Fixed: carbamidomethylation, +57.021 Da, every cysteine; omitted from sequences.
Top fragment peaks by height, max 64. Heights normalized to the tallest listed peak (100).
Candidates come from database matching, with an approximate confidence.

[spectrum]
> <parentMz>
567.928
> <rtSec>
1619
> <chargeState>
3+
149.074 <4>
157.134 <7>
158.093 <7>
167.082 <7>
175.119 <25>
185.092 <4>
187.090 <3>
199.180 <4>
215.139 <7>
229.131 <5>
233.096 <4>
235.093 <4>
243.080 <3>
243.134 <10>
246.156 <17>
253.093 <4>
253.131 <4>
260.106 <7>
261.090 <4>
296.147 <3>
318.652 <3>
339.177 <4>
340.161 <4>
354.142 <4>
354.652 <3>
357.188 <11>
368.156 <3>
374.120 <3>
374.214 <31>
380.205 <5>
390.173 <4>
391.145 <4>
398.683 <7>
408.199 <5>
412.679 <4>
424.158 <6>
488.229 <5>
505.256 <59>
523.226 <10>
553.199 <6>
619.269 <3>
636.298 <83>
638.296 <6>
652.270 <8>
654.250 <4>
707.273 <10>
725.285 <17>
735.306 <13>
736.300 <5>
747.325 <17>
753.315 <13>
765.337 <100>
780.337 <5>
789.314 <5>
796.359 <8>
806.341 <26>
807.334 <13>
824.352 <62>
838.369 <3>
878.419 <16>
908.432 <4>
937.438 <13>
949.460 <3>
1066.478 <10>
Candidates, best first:
1. VGNHDETAIEMMQAR [99%]
Calculated mass: 1700.7610 Da
Bonds covered: 11 of 14
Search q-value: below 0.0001
Taxon: Myxococcus xanthus
Measured neutral mass: 1700.762 Da
Matched peaks: 175.119 (y1 +R); 246.156 (y2 +A); 374.214 (y3 +Q); 505.256 (y4 +M); 253.131 (y4^2); 636.298 (y5 +M); 318.652 (y5^2); 765.337 (y6 +E); 878.419 (y7 +I); 949.460 (y8 +A); 408.199 (b4); 523.226 (b5 +D); 652.270 (b6 +E); 753.315 (b7 +T); 824.352 (b8 +A); 412.679 (b8^2); 937.438 (b9 +I); 1066.478 (b10 +E); 158.093 (y1-NH3); 229.131 (y2-NH3); 357.188 (y3-NH3); 488.229 (y4-NH3); 619.269 (y5-NH3); 747.325 (y6-H2O); 735.306 (b7-H2O); 368.156 (b7-H2O^2); 806.341 (b8-H2O); 807.334 (b8-NH3); 380.205 (a4); 796.359 (a8); 215.139 (internal-IE-CO); 233.096 (internal-EM-CO); 243.080 (internal-EM-H2O); 243.134 (internal-IE); 253.093 (internal-HD); 260.106 (internal-MQ); 261.090 (internal-EM); 391.145 (internal-MMQ); 424.158 (internal-GNHD)

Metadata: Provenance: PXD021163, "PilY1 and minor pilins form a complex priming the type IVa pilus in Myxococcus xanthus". The sample is from Myxococcus xanthus DK 1622. Experimental condition: strain: DK1622 derivative. Protein digestion was performed with trypsin. Acquisition was done on Q Exactive.